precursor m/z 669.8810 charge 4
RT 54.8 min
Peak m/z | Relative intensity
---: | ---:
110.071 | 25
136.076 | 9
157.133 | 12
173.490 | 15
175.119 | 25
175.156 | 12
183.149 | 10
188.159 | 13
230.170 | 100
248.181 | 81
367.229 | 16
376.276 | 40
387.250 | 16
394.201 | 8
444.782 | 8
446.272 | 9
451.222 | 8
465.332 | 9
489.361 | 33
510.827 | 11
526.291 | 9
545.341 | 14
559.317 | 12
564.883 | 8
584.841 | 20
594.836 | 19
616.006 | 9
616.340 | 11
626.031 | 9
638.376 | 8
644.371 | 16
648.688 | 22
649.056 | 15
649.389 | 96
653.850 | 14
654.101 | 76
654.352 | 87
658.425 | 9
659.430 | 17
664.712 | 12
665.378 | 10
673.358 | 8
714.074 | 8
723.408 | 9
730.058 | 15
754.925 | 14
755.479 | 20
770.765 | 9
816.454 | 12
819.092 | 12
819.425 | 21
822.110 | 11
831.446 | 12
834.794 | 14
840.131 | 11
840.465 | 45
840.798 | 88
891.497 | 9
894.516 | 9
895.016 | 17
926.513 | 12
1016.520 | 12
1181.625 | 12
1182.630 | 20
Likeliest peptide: (tmt)-HLK(tmt)SEDEMK(tmt)ASEDLK(tmt)
Estimated confidence: good
Precursor error: -1.0 ppm
Intensity explained: 21%
Backbone bonds with an ion: 5 of 14
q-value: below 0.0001
Order not shown by the fragments: L2-D6, E7-K9, A10-D13
Fragment assignments: imm H (110.07); whole tag (230.17); b1 (367.23); y1 (376.28); y2 (489.36); b6++ (584.84); parent-H2O++++ (665.38); b13+++ (730.06); y9++ (754.93); y14+++ (770.77); y6 (891.50)

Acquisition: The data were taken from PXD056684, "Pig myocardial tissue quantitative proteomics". Source organism: Sus scrofa domesticus. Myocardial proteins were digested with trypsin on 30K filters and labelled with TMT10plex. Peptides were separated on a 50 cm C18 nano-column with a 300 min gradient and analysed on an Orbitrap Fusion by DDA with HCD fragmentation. Sample conditions: strain: Large White; material: myocardial tissue. Protease: trypsin. Setup: Orbitrap Fusion, HCD.